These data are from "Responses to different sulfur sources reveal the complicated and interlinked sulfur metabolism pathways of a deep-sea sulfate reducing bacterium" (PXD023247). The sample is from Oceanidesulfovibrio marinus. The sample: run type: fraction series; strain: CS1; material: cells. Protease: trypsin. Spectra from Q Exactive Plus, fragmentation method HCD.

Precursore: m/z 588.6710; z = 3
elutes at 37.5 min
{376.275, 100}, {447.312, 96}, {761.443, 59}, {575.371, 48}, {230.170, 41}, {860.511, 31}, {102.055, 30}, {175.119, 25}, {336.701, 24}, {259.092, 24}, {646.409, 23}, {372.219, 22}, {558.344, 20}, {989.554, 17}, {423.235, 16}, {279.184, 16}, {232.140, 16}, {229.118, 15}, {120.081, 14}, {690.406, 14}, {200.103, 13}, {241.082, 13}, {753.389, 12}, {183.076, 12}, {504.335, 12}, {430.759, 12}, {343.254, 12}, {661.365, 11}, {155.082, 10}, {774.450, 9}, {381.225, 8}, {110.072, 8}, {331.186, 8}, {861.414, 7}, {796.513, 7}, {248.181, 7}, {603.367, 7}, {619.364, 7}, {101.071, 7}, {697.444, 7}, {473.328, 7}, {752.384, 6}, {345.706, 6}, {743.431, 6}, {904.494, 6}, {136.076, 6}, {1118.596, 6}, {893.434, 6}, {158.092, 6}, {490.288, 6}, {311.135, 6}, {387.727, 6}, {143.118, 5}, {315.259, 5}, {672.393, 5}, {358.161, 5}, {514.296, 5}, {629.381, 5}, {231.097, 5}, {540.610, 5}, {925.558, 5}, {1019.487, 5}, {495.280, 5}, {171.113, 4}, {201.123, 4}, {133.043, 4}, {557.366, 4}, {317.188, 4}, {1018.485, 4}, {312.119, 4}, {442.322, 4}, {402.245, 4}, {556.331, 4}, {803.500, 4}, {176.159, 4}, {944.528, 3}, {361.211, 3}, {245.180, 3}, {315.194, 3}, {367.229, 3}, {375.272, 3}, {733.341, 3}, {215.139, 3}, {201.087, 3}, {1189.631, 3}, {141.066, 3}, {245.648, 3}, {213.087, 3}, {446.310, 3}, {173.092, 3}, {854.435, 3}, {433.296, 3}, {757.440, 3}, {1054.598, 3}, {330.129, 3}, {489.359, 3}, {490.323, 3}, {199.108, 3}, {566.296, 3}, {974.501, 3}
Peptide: (tmt)-IM(ox)LSAVEEAQAK(tmt) 0.99
Molecular formula: C71[13C]8H136N16[15N]2O24S
Calculated monoisotopic mass: 1762.9905 Da
Error: +0.4 ppm
Share of listed intensity explained: 63%
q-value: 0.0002
Measured neutral mass: 1762.991 Da
Order not fixed by the main ion series: L3-S4
Explained peaks:
101.07 → imm(Q)
102.06 → imm(E)
143.12 → int AV-28
171.11 → int AV
173.09 → int EA-28
183.08 → int EA-18
200.10 → int AQ
201.09 → int EA
201.12 → int LS
229.12 → int VE
230.17 → tag ion
231.10 → int EE-28
241.08 → int EE-18
259.09 → int EE
312.12 → int EEA-18
315.19 → y4-17^2+
315.26 → a1
330.13 → int EEA
343.25 → b1
358.16 → int VEE
376.28 → y1
447.31 → y2
490.29 → b2
558.34 → y3-17
575.37 → y3
629.38 → y4-17
646.41 → y4
672.39 → b4-18
690.41 → b4
697.44 → b5-64
743.43 → b5-18
757.44 → y5-18
761.44 → b5
796.51 → b6-64
860.51 → b6
904.49 → y6
925.56 → b7-64
989.55 → b7
1054.60 → b8-64
1118.60 → b8
1189.63 → b9